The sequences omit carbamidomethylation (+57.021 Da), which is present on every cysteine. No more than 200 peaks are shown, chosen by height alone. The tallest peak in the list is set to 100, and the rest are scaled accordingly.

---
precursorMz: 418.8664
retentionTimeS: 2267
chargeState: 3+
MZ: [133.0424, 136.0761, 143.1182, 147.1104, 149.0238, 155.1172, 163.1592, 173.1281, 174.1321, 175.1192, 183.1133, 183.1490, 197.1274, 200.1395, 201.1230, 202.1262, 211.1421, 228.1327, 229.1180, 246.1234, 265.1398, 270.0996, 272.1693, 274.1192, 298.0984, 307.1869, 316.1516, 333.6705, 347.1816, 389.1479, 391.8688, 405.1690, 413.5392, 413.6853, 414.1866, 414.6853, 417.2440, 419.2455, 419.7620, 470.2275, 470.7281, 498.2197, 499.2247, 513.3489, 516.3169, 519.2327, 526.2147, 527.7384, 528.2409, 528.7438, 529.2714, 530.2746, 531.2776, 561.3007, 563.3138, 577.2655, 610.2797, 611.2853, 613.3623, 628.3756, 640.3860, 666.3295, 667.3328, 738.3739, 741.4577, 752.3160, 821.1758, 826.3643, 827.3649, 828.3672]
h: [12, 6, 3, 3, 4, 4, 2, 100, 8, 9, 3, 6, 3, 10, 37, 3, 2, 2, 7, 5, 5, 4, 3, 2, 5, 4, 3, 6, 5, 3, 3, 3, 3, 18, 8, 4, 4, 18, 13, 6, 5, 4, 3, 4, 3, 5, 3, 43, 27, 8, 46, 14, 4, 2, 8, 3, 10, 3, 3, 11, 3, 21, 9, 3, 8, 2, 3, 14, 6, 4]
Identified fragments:
| m/z | ion |
|---|---|
| 175.12 | y(1) |
| 529.27 | y(4) |
| 265.14 | y(4)(2+) |
| 666.33 | y(5) |
| 333.67 | y(5)(2+) |
| 826.36 | y(6) |
| 413.69 | y(6)(2+) |
| 470.23 | y(7)(2+) |
| 527.74 | y(8)(2+) |
| 201.12 | b(2) |
| 316.15 | b(3) |
| 405.17 | y(6)-17(2+) |
| 519.23 | y(8)-17(2+) |
| 183.11 | b(2)-18 |
| 173.13 | a(2) |
| 229.12 | internal-LD |
| 270.10 | internal-CH-28 |
| 298.10 | internal-CH |
| 389.15 | internal-DIC |
| 133.04 | immonium C(cam) |
| 174.13 | a(2) 13C |
| 202.13 | b(2) 13C |
| 414.19 | y(6)(2+) 13C |
| 414.69 | y(6)(2+) 13C2 |
| 470.73 | y(7)(2+) 13C |
| 528.24 | y(8)(2+) 13C |
| 528.74 | y(8)(2+) 13C2 |
| 530.27 | y(4) 13C |
| 531.28 | y(4) 13C2 |
| 667.33 | y(5) 13C |
| 827.36 | y(6) 13C |
| 828.37 | y(6) 13C2 |
Proposed peptide: SLDICHPQER, confident
Formula: C51H83N17O18S; Theoretical neutral mass: 1253.5823 Da; Precursor mass error: -3.9 ppm; Backbone bonds with an ion: 6 of 9; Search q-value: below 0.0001; Observed mass: 1253.577 Da; Residues the ladder does not order: S1-L2, P7-E9

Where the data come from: Sample source (organism): Cricetulus griseus. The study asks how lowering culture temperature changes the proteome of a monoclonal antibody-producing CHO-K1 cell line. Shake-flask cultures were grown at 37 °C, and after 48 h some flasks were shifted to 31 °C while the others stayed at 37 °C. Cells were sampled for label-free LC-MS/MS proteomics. Sample details: strain: CHO-K1 (monoclonal antibody producing); material: cells; medium: SFM-II; treatment: 37 °C (no shift). enzyme=trypsin. The peptide ions were fragmented by HCD; the mass spectrometer was Orbitrap Eclipse.